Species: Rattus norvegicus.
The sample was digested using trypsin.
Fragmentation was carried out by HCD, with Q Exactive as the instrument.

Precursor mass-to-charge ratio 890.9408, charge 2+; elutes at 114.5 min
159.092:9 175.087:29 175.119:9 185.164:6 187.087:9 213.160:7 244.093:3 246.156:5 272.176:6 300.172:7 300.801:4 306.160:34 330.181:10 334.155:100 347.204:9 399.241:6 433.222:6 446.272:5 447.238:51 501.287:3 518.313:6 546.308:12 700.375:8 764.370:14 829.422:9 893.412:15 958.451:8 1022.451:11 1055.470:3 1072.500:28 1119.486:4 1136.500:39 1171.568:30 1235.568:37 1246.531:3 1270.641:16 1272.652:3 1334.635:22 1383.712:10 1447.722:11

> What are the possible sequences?
FWLVVNEEGNM[Oxidation]VTAR
Confidence: confident

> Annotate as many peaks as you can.
159.092 W immonium
175.119 y1+
185.164 LV-CO internal
213.160 LV internal
244.093 NE internal
246.156 y2+
272.176 WL-CO internal
300.172 WL internal
306.160 a2+
334.155 b2+
347.204 y3+
399.241 WLV internal
446.272 y4+
447.238 b3+
518.313 a4+
546.308 b4+
700.375 y7-CH4SO+
764.370 y7+
893.412 y8+
1022.451 y9+
1072.500 y10-CH4SO+
1136.500 y10+
1171.568 y11-CH4SO+
1235.568 y11+
1270.641 y12-CH4SO+
1334.635 y12+
1447.722 y13+